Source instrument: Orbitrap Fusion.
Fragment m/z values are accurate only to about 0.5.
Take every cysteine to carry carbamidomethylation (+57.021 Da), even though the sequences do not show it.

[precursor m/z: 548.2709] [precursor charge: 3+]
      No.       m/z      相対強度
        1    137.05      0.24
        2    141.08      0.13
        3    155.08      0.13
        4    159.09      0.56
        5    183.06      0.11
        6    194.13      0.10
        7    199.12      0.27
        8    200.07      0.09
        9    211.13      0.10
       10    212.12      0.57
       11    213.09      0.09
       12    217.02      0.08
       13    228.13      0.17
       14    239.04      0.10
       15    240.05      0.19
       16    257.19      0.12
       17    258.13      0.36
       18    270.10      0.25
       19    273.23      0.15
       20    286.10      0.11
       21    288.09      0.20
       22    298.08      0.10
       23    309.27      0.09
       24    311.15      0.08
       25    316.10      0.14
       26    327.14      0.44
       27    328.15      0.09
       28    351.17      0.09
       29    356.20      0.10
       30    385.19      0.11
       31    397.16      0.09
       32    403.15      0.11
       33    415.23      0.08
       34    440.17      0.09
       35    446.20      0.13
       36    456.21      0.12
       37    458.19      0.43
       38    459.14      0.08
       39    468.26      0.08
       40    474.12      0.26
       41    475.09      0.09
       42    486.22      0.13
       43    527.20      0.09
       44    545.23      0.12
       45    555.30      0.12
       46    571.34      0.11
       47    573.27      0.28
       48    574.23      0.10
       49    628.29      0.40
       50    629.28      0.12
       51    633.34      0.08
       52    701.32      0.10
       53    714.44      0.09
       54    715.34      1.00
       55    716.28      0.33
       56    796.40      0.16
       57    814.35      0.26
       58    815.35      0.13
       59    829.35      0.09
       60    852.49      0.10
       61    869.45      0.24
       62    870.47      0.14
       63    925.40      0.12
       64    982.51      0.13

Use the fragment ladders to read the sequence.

The precursor at m/z 548.2709, charge 3+, has a neutral mass of 1641.791 Da.

y ladder, starting at 19.018 for water plus a proton, read from the C-terminus:
y? 155.08: +136.06 = an unassigned stretch
y? 212.12: +57.04 = G
y? 327.14: +115.02 = D
y? 458.19: +131.05 = M
y? 571.34: +113.15 = L/I
y? 628.29: +56.95 = G
y? 715.34: +87.05 = S
y? 814.35: +99.01 = V
From the last y ion up to MH+: 828.45 = an unassigned stretch

Start at 1.007 (a proton) and follow the b series from the N-terminus:
b? 288.09: +287.08 = a gap consistent with M + R, or T + W
b? 474.12: +186.03 = W
b? 573.27: +99.15 = V
b? 701.32: +128.05 = K/Q
b? 829.35: +128.03 = K/Q

Result: {287.08}WV(K/Q)(K/Q)VSGLMDG{136.06}, incomplete where a mass is shown. Leu and Ile weigh the same, so both are written L.

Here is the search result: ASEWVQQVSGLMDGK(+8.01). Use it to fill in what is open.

Gap 287.08 -> ASE (287.112)
Gap 136.06 -> K(+8.01) (136.109)
Peptide mass: 1641.791 Da (calculated).

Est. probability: 0.99
Assignments: 137.05 = y1-H2O+ | 141.08 = b2-H2O+ | 155.08 = y1+ | 194.13 = y2-H2O+ | 212.12 = y2+ | 270.10 = b3-H2O+ | 286.10 = y5++ | 288.09 = b3+ | 327.14 = y3+ | 415.23 = b7++ | 440.17 = y4-H2O+ | 446.20 = a4+ | 458.19 = y4+ | 459.14 = y4+ iso1 | 474.12 = b4+ | 475.09 = b4+ iso1 | 545.23 = a5+ | 571.34 = y5+ | 573.27 = b5+ | 574.23 = b5+ iso1 | 628.29 = y6+ | 629.28 = y6+ iso1 | 701.32 = b6+ | 715.34 = y7+ | 814.35 = y8+ | 815.35 = y8+ iso1 | 829.35 = b7+